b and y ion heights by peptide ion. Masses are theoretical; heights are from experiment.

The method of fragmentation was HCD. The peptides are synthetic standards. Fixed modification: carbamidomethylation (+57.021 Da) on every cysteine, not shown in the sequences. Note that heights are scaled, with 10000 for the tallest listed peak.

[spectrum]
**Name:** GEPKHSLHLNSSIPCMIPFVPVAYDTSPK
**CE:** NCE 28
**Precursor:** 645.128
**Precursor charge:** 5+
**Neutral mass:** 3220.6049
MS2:
147.11|1004 <y1>
187.07|425 <b2>
244.17|2571 <y2>
331.20|615 <y3>
355.67|401 <y6 2+>
432.25|1992 <y4>
489.25|7920 <y9 2+>
499.93|287 <b14 3+>
500.27|609 <b9 2+>
538.78|532 <y10 2+>
547.27|2065 <y5>
557.29|912 <b10 2+>
596.96|473 <b16 3+>
600.81|1056 <b11 2+>
612.32|394 <y11 2+>
636.31|1843 <b6>
644.33|3818 <b12 2+>
660.85|1478 <y12 2+>
667.00|374 <b18 3+>
700.87|9385 <b13 2+>
710.34|3535 <y6>
717.39|718 <y13 2+>
749.39|1108 <b7>
781.37|6968 <y7>
782.91|299 <y14 2+>
814.42|456 <b22 3+>
829.41|5601 <b15 2+>
880.44|1956 <y8>
886.45|851 <b8>
894.93|5073 <b16 2+>
911.45|531 <y16 2+>
937.47|715 <y25 3+>
951.47|3206 <b17 2+>
964.48|400 <b26 3+>
977.49|10000 <y9>
1073.53|479 <b19 2+>
1076.56|788 <y10>
1123.07|315 <b20 2+>
1320.68|1200 <y12>
1400.73|817 <b13>

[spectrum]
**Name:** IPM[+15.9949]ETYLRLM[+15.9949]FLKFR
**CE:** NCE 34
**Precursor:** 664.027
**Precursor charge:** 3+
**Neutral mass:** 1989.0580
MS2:
175.12|4860 <y1>
211.14|1550 <b2>
563.37|431 <y4>
563.83|752 <y8 2+>
701.91|2312 <y10 2+>
752.43|3994 <y11 2+>
816.95|10000 <y12 2+>
857.47|789 <y6>
890.47|5491 <y13 2+>
938.99|1433 <y14 2+>
970.55|621 <y7>

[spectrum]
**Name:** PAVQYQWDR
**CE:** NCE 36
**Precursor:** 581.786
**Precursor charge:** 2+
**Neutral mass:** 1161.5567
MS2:
169.10|10000 <b2>
175.12|3821 <y1>
268.17|2114 <b3>
290.15|529 <y2>
396.22|740 <b4>
476.23|1360 <y3>
559.29|99 <b5>
604.28|1849 <y4>
767.35|5386 <y5>
895.41|6001 <y6>
994.47|6069 <y7>
1065.51|5020 <y8>

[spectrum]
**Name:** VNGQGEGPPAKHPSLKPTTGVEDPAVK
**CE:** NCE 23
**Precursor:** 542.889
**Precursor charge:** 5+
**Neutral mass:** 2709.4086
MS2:
147.11|1095 <y1>
159.11|287 <y3 2+>
207.64|465 <y4 2+>
214.12|5449 <b2>
246.18|468 <y2>
271.14|685 <b3>
379.21|532 <y7 2+>
399.20|355 <b4>
414.27|10000 <y4>
456.22|349 <b5>
513.62|7881 <y15 3+>
529.30|929 <y5>
557.29|547 <y11 2+>
586.79|1290 <b12 2+>
635.32|2849 <b13 2+>
652.01|922 <b20 3+>
658.03|5044 <y19 3+>
685.03|608 <b21 3+>
690.38|2593 <y20 3+>
709.39|3269 <y21 3+>
728.05|660 <b22 3+>
752.41|682 <y22 3+>
766.39|724 <b23 3+>
769.92|1487 <y15 2+>
771.41|4329 <y23 3+>
814.43|974 <y8>

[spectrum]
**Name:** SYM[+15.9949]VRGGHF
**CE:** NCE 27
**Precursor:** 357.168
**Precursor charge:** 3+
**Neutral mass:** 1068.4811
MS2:
166.09|3281 <y1>
251.10|641 <b2>
287.15|418 <y5 2+>
303.15|735 <y2>
336.68|2377 <y6 2+>
360.17|128 <y3>
398.14|153 <b3>
410.20|10000 <y7 2+>
417.19|470 <y4>
491.73|5083 <y8 2+>
573.29|558 <y5>
672.36|1123 <y6>
819.39|344 <y7>

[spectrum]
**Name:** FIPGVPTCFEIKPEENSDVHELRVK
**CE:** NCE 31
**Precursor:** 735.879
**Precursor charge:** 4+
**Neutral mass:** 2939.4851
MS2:
147.11|226 <y1>
246.18|86 <y2>
261.16|1624 <b2>
261.16|1624 <y6 3+>
391.24|935 <y6 2+>
402.28|166 <y3>
440.77|1742 <y7 2+>
498.29|81 <y8 2+>
514.30|139 <b5>
515.37|587 <y4>
517.93|288 <y13 3+>
560.63|119 <y14 3+>
598.32|109 <y15 3+>
598.82|211 <y10 2+>
641.34|59 <y16 3+>
644.41|691 <y5>
663.34|323 <y11 2+>
690.36|94 <y17 3+>
727.87|210 <y12 2+>
743.70|518 <y18 3+>
766.37|95 <b20 3+>
776.39|3057 <y13 2+>
777.39|1422 <y19 3+>
781.47|720 <y6>
809.74|10000 <y20 3+>
840.44|842 <y14 2+>
842.76|662 <y21 3+>
861.77|494 <y22 3+>
880.54|230 <y7>
894.12|2362 <y23 3+>
896.98|398 <y15 2+>
961.50|345 <y16 2+>
973.47|157 <b17 2+>
995.56|145 <y8>
1035.04|343 <y17 2+>
1115.05|411 <y18 2+>
1165.58|280 <y19 2+>
1214.10|1453 <y20 2+>
1551.78|282 <y13>

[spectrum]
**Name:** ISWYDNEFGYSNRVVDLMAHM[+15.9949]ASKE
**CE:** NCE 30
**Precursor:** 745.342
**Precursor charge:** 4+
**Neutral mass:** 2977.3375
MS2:
148.06|5020 <y1>
201.12|5688 <b2>
276.16|1578 <y2>
387.20|1935 <b3>
517.24|3450 <y9 2+>
539.60|1510 <y14 3+>
581.26|2581 <y5>
641.97|3127 <y17 3+>
734.01|1841 <y19 3+>
772.02|2107 <y20 3+>
810.37|5352 <y21 3+>
852.41|2546 <y15 2+>
864.72|9644 <y22 3+>
926.75|2722 <y23 3+>
962.46|10000 <y17 2+>
1035.99|9956 <y18 2+>
1100.51|2607 <y19 2+>
1215.05|3750 <y21 2+>

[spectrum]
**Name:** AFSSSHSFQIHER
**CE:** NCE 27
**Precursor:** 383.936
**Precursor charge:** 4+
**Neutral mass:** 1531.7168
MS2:
175.12|3735 <y1>
219.11|2001 <b2>
221.11|2625 <y3 2+>
277.66|942 <y4 2+>
304.16|2791 <y2>
341.69|273 <y5 2+>
351.85|3677 <y8 3+>
380.86|2404 <y9 3+>
409.87|3584 <y10 3+>
415.22|883 <y6 2+>
438.88|10000 <y11 3+>
441.22|8037 <y3>
458.74|3440 <y7 2+>
487.90|1245 <y12 3+>
527.26|4116 <y8 2+>
554.30|5137 <y4>
570.78|2590 <y9 2+>
614.30|2578 <y10 2+>
657.81|4482 <y11 2+>
682.36|2100 <y5>
829.43|1930 <y6>
916.46|3833 <y7>